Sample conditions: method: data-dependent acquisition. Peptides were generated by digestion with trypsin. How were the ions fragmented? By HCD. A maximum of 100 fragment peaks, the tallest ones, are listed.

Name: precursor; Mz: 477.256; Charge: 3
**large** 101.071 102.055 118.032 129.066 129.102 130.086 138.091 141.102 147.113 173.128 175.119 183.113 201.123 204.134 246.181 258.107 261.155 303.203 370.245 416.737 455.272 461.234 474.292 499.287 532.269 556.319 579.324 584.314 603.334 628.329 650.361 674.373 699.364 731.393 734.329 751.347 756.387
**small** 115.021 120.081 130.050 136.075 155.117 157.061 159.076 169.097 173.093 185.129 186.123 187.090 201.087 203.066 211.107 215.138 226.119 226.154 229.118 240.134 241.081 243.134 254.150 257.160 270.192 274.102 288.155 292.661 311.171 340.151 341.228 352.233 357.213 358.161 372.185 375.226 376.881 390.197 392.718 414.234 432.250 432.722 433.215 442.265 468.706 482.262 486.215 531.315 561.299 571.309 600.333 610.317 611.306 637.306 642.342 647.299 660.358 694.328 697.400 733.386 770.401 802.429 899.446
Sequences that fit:
- [Carbamidomethyl]-KALEEAGAEVEVK: 0.75
- K[Carbamidomethyl]ALEEAGAEVEVK: 0.15
Neutral mass: 1428.746 Da
Marked peaks (first sequence):
immonium E 102.055
b2-H2O^2+ 120.081
y1-H2O 129.102
y1-NH3 130.086
y1 147.113
b1 186.123
b2-NH3 240.134
y2 246.181
b2 257.160
internal EAG 258.107
internal EVE-H2O 340.151
b3-H2O 352.233
y3-H2O 357.213
internal EVE 358.161
b3 370.245
y3 375.226
y4 474.292
b4-NH3 482.262
b4 499.287
a5 600.333
y5 603.334
b5-H2O 610.317
b5-NH3 611.306
b5 628.329
y6 674.373
b6 699.364
y7 731.393
b7 756.387
y8 802.429